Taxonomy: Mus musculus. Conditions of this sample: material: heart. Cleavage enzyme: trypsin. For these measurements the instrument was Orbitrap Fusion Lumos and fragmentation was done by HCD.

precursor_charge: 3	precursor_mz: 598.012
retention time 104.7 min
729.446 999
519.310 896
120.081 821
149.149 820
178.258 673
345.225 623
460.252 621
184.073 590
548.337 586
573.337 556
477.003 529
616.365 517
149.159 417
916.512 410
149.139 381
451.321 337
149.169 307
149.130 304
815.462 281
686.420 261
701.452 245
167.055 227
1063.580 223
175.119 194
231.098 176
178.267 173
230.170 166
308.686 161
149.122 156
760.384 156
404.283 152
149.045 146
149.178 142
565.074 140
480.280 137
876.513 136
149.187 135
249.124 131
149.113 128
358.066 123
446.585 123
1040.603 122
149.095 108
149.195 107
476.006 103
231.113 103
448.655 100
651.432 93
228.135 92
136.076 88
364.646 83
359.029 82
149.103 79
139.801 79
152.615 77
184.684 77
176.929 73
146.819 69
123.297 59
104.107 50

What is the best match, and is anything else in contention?
1. [TMTpro]-VDPLFTELLN[Deamidated]GIR	firm

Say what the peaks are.
120.08 → imm. F
175.12 → y1
231.10 → TE internal
231.11 → FT-H2O internal
249.12 → FT internal
345.23 → y3
404.28 → b1
460.25 → y4
519.31 → b2
573.34 → y5
616.37 → b3
686.42 → y6
701.45 → a4
729.45 → b4
815.46 → y7
876.51 → b5
916.51 → y8
1063.58 → y9

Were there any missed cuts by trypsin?
The peptide contains none.

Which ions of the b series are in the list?
b1, b2, b3, b4 and b5.

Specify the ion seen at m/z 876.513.
The peak at m/z 876.513 is b5: the first 5 residues (VDPLF), charge 1+.

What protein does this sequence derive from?
Stalled ribosome sensor GCN1 (Gcn1, E9PVA8), residues 2381 to 2393.